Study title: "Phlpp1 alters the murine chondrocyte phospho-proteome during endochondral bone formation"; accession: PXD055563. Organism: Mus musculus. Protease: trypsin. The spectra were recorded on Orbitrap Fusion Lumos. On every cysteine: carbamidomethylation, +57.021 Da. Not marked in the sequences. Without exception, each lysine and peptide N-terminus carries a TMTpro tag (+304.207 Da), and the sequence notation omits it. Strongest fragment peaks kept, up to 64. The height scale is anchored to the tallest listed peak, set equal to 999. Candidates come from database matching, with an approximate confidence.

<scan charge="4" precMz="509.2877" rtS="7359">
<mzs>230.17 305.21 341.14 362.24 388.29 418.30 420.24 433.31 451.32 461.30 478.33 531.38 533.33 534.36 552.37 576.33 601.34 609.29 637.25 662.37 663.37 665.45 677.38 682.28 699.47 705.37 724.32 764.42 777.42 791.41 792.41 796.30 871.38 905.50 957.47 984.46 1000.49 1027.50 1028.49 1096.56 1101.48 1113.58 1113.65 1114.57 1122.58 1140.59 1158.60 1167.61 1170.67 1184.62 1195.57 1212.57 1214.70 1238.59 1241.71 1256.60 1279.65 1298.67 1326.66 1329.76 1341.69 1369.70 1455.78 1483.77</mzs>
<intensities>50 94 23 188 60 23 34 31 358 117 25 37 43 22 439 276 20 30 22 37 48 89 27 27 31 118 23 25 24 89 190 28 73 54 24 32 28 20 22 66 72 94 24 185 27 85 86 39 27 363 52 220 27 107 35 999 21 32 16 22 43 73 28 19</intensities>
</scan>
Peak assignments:
- y1+ +K, 451.32
- y2+ +T, 552.37
- y3+ +L, 665.45
- y9+, 1329.76
- b1+ +G, 362.24
- b2+ +V, 461.30
- b3+ +D, 576.33
- b4+ +E, 705.37
- b9+, 1256.60
- y2-H2O+, 534.36
- y8-NH3+, 1241.71
- b9-H2O+, 1238.59
- a2+, 433.31
- a4+, 677.38
- cleaved tag, 305.21
Call: GVDEATIIDILTK with a calcium ion in place of two protons (+37.947 Da); the site is not settled (90%)
Source protein: Annexin A1 (Anxa1, P10107)
Position in protein: 59-71
Protein's organism: Mus musculus